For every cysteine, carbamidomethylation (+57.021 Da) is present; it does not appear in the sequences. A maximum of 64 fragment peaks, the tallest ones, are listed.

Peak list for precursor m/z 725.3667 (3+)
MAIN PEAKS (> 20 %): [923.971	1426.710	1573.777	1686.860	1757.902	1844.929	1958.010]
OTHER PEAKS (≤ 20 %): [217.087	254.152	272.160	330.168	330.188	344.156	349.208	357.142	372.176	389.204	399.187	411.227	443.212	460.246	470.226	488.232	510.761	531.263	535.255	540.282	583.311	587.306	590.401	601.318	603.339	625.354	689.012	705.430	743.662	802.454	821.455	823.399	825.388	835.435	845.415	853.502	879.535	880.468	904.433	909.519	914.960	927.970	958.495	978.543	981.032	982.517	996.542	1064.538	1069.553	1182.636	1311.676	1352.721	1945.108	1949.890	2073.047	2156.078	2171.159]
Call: TDISALFDELSGGKDYITTK [high]
PTMs: none | Cleavages seen: 13 of 19 | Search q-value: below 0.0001 | Neutral mass: 2173.078 Da | Order not fixed by the main ion series: G12-D15, Y16-I17, T18-K20
Assignments:
y17	1844.929
y18	1958.010
y14	1573.777
y15	1686.860
y16	1757.902
y13	1426.710
y19	2073.047
b8-H2O	845.415
y11	1182.636
y9	982.517
b5-H2O	470.226
b4-H2O	399.187
y5	625.354
y10	1069.553
b3	330.168
b5	488.232
y12	1311.676
y3	349.208
b6	601.318
b6-H2O	583.311
int ISA	272.160
int ISA-H2O	254.152
b17-H2O(2+)	904.433

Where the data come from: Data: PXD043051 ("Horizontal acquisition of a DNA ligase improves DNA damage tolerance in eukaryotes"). The sample originates from Adineta vaga. The sample: material: whole animal soluble protein extract. Protease: trypsin. The experiment used timsTOF Pro as its mass spectrometer.